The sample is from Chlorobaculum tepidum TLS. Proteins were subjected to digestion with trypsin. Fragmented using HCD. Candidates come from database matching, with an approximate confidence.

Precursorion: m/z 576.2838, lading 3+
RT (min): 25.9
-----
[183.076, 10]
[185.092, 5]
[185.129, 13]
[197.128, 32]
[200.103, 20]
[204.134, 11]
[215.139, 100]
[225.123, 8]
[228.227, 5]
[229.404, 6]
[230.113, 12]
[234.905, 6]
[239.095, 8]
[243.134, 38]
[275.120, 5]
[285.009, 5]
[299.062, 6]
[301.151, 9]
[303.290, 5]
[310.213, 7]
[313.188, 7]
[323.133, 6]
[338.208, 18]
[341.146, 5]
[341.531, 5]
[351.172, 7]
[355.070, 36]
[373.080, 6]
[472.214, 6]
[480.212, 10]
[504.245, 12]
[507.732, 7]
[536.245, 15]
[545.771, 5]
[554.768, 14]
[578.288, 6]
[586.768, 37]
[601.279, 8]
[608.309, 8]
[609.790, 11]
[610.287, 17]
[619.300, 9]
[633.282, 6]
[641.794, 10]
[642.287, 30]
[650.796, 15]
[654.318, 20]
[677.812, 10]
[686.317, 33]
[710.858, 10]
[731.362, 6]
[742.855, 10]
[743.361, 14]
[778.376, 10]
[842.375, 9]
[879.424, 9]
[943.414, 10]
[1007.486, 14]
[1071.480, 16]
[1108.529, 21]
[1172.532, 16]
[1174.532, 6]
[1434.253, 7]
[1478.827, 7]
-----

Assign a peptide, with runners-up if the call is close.
#1 EIIAQTGATSM(ox)KEM(ox)GK	99%

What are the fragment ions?
185.129  IA internal
200.103  AQ internal
204.134  y2
215.139  a2
225.123  b2-H2O
230.113  QT internal
243.134  b2
301.151  AQT internal
313.188  IAQ internal
338.208  b3-H2O
351.172  y3
472.214  y8²⁺
480.212  y4
504.245  y10-CH4SO²⁺
507.732  y9²⁺
536.245  y10²⁺
554.768  y11-CH4SO²⁺
586.768  y11²⁺
608.309  y5
641.794  y12-H2O²⁺
642.287  y12-NH3²⁺
650.796  y12²⁺
654.318  y13-CH4SO²⁺
686.317  y13²⁺
710.858  y14-CH4SO²⁺
742.855  y14²⁺
743.361  y14²⁺ isotope
778.376  y7-CH4SO
842.375  y7
879.424  y8-CH4SO
943.414  y8
1007.486  y10-CH4SO
1071.480  y10
1108.529  y11-CH4SO
1172.532  y11

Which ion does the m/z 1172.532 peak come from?
At m/z 1172.532 the ion is y11, which denotes the last 11 residues (TGATSMKEMGK), charge 1+.

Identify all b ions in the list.
b2.

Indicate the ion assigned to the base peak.
What appears at m/z 215.139 is a2, namely the first 2 residues (EI), charge 1+, minus CO.

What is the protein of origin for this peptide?
GatB/Yqey family protein (CT0607, Q8KES5), residues 109 to 124.